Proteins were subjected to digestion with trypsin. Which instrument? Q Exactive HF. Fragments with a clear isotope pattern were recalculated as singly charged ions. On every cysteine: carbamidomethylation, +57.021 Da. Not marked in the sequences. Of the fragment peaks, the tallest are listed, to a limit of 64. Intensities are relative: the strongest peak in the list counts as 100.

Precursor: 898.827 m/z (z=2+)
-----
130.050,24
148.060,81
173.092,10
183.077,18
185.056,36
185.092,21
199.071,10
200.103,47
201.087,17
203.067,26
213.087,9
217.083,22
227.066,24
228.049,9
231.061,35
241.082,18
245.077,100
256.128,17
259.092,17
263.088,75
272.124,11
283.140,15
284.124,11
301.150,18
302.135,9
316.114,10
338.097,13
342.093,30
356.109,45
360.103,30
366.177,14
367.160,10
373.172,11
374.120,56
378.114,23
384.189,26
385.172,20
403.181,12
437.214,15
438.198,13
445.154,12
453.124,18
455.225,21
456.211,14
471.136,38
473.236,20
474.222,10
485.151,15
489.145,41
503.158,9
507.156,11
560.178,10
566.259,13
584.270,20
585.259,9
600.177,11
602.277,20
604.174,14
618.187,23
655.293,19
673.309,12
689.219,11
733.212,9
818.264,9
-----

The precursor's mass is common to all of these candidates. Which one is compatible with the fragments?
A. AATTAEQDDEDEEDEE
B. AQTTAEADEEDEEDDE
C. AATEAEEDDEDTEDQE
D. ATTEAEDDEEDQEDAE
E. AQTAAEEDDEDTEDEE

Option B: AQTTAEADEEDEEDDE.

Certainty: 99%
Explained peaks: 130.050 = y1-H2O | 148.060 = y1 | 173.092 = int(TA) | 183.077 = b2-NH3 | 200.103 = b2 | 201.087 = int(AE) | 203.067 = int(DD-CO) | 231.061 = int(DD) | 241.082 = int(EE-H2O) | 245.077 = y2-H2O | 259.092 = int(EE) | 263.088 = y2 | 272.124 = int(AEA) | 283.140 = b3-H2O | 284.124 = b3-NH3 | 301.150 = b3 | 302.135 = int(TAE) | 316.114 = int(EAD) | 356.109 = int(DEE-H2O) | 360.103 = y3-H2O | 373.172 = int(TAEA) | 374.120 = int(DEE) | 378.114 = y3 | 384.189 = b4-H2O | 385.172 = b4-NH3 | 403.181 = int(TTAE) | 445.154 = int(EADE) | 455.225 = b5-H2O | 456.211 = b5-NH3 | 473.236 = b5 | 489.145 = y4-H2O | 503.158 = int(EEDE) | 507.156 = y4 | 584.270 = b6-H2O | 602.277 = b6 | 618.187 = y5-H2O | 673.309 = b7 | 733.212 = y6-H2O